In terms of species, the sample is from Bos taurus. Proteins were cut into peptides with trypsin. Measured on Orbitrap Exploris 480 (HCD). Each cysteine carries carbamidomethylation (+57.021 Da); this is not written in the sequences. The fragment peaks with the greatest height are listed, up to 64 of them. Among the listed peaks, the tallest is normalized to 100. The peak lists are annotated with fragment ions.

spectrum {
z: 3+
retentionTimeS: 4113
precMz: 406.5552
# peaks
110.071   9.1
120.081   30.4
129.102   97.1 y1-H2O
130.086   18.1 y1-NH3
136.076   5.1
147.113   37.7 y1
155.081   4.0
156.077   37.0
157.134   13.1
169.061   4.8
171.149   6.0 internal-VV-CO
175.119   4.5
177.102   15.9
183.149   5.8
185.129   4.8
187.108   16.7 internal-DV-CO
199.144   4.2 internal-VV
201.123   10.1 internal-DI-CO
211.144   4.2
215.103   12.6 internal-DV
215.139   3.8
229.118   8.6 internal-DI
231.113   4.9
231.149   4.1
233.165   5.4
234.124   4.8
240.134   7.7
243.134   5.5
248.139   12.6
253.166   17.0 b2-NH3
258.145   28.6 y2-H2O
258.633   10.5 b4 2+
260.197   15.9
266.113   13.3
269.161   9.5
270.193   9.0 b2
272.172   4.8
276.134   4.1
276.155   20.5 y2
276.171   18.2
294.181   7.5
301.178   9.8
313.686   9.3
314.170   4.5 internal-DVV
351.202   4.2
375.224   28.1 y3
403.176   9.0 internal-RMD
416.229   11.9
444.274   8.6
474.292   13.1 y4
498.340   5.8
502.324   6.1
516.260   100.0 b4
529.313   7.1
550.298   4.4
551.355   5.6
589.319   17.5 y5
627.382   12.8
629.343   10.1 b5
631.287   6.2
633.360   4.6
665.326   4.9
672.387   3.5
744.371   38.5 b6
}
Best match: IRMDIDVVEK
Estimated confidence: 99%
Mods: none
Calculated mass: 1216.6486 Da
Precursor error: -3.9 ppm
Matched intensity: 59%
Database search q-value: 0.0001
From protein: Retinal-specific phospholipid-transporting ATPase ABCA4 (ABCA4, F1MWM0)
Organism: Bos taurus